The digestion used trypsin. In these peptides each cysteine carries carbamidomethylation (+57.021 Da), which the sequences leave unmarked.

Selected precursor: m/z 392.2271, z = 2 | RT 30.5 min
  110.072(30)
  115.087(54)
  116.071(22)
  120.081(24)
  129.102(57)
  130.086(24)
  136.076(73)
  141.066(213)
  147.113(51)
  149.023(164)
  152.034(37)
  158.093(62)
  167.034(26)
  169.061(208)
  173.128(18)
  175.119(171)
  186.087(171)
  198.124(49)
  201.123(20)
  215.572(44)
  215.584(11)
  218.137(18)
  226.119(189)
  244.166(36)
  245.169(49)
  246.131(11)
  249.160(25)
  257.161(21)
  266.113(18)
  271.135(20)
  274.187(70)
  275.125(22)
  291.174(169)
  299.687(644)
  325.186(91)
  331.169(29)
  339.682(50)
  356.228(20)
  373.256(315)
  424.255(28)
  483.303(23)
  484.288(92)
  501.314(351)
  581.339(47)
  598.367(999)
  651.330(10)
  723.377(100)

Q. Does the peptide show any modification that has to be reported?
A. No reportable modification.

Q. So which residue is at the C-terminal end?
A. R = arginine.

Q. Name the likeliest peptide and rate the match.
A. ANPQVVR, probability 0.99

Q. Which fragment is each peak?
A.
mz,ion
598.367,y5
299.687,y5²⁺
501.314,y4
373.256,y3
169.061,b2-NH3
226.119,int PQ
186.087,b2
175.119,y1
291.174,y5-NH3²⁺
484.288,y4-NH3
325.186,int PQV
274.187,y2
158.093,a2
198.124,int PQ-CO
581.339,y5-NH3
424.255,int PQVV
483.303,y4-H2O
257.161,y2-NH3
356.228,y3-NH3
266.113,b3-NH3

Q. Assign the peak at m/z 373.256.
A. It is y3 at m/z 373.256: the last 3 residues (VVR), charge 1+.

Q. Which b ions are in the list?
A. b2.

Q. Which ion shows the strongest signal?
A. What appears at m/z 598.367 is y5, namely the last 5 residues (PQVVR), charge 1+.